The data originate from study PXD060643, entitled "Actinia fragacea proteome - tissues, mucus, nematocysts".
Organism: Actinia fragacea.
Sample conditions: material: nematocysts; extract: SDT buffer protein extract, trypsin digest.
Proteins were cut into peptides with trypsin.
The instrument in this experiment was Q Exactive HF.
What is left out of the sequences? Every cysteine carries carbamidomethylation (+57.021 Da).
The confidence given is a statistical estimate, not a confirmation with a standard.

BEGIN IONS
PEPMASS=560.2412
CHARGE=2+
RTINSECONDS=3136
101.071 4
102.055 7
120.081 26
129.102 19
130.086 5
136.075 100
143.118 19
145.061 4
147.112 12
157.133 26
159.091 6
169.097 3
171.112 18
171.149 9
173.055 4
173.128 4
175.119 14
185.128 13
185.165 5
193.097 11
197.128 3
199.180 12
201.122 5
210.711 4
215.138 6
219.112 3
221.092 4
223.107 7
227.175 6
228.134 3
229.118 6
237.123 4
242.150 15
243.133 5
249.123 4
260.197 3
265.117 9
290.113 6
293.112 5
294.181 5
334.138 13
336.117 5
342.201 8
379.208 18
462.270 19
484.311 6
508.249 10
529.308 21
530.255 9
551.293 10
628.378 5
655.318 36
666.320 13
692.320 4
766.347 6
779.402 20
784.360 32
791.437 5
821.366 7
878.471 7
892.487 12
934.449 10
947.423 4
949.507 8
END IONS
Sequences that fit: {"DGYEFEGFR": 0.99}
Chemical formula: C51H66N12O17 | Theoretical neutral mass: 1118.4669 Da | Matched intensity: 39% | Bonds covered: 6 of 8 | From protein: Serine/arginine-rich splicing factor 1B-like (LOC116287873, A0A6P8HD20) | Measured neutral mass: 1118.468 Da | Residues whose order the peaks leave open: D1-G2, G7-F8
Peak labels:
- 136.075: immonium Y
- 655.318: y5
- 784.360: y6
- 120.081: immonium F
- 379.208: y3
- 175.119: y1
- 334.138: int. FEG
- 508.249: y4
- 102.055: immonium E
- 766.347: y6-H2O
- 336.117: b3
- 947.423: y7
- 173.055: b2
- 145.061: a2
Likely interfering peptide: GIAVLDVNYR, charge 2, m/z 560.31; its peaks: b2 171.112, b3 242.150, y4 551.293, y5 666.320, y6 779.402, y7 878.471, y8 949.507